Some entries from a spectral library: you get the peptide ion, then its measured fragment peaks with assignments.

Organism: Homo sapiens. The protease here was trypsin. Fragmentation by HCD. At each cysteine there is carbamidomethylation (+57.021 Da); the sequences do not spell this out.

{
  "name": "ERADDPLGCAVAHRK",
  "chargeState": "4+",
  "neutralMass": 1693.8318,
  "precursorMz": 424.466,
  "mass_to_charge": [449.738,587.242,684.295,511.310,569.232,506.281,681.417,610.379,370.207,554.806,289.096,198.087,454.204,440.272,218.060,110.072,421.225,472.215,341.212,342.652,136.076,183.149,484.262,546.288,116.071,175.119,385.691,213.005,211.009,770.371,101.071,666.284,303.213,285.119,686.394,210.025,383.217,674.345,388.166,262.117,253.112,898.463,440.731,190.065,129.102,515.259,482.282,120.081,240.098,285.178,356.204,442.228,212.021,553.319,684.232,331.143,551.218,305.691,276.114,201.033,276.667,251.115,294.123,419.467],
  "int": [100,81,36,30,27,25,18,16,14,11,11,11,10,10,10,9,9,9,8,7,7,7,6,6,6,6,5,5,5,5,5,4,4,4,4,4,4,3,3,3,3,3,3,2,2,2,2,2,2,2,2,2,2,2,2,2,2,2,2,2,2,2,2,2],
  "ion": ["y8(2+)","b5","b6","y4","b5-H2O","y9(2+)","y6","y5","y10(3+)","y10(2+)","internal-GCA","","b4-H2O","y3","internal-GC","imm H","y7(2+)","b4","y6(2+)","b6(2+)","","","","y10-NH3(2+)","","","","","","","","b6-H2O","y2","b5-H2O(2+)","","","","","internal-GCAV","","","y8","","internal-GC-CO","y1-H2O","","","","","","","","","","","internal-LGC","","y5(2+)","","","","","b5(2+)",""]
}
Match confidence: 99%